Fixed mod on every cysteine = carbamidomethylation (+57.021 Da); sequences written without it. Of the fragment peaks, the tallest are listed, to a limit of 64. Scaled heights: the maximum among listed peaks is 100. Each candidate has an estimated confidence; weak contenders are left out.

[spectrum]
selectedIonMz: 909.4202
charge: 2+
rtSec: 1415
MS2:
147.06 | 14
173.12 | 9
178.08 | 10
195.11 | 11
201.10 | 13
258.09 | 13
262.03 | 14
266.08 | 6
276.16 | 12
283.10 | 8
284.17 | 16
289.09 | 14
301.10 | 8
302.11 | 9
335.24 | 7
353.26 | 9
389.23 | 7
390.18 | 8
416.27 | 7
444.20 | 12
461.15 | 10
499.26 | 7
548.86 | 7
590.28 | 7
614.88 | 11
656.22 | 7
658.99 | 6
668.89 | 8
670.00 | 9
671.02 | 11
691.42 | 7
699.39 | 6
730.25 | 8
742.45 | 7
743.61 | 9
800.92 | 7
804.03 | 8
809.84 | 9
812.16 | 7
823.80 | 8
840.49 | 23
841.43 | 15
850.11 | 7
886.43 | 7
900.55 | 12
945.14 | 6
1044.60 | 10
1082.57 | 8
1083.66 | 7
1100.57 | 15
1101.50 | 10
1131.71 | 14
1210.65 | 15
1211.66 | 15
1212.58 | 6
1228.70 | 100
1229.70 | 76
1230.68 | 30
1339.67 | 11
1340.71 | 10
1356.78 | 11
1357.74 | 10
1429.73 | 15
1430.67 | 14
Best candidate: EATCQPSGTRPEDIEK [99%]
Formula: C73H120N22O30S; Share of listed intensity explained: 53%; Protein match: Microtubule-associated protein tau (Mapt, P10637); Position in protein: 148-163; Taxon: Mus musculus
Labelled peaks: 147.06 (y1); 276.16 (y2); 389.23 (y3); 730.25 (y6); 886.43 (y7); 1044.60 (y9); 1131.71 (y10); 1228.70 (y11); 614.88 (y11++); 1356.78 (y12); 809.84 (y14++); 201.10 (b2); 302.11 (b3); 590.28 (b5); 1429.73 (b13); 1210.65 (y11-H2O); 1339.67 (y12-NH3); 284.17 (b3-H2O); 444.20 (b4-H2O); 173.12 (a2); 900.55 (parent-H2O++); 1229.70 (y11 iso1); 1340.71 (y12-NH3 iso1); 1357.74 (y12 iso1); 1430.67 (b13 iso1)

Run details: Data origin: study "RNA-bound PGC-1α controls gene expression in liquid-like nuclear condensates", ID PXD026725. The sample is from Mus musculus. The enzyme used for digestion was trypsin. Fragment tolerance: 0.5 m/z.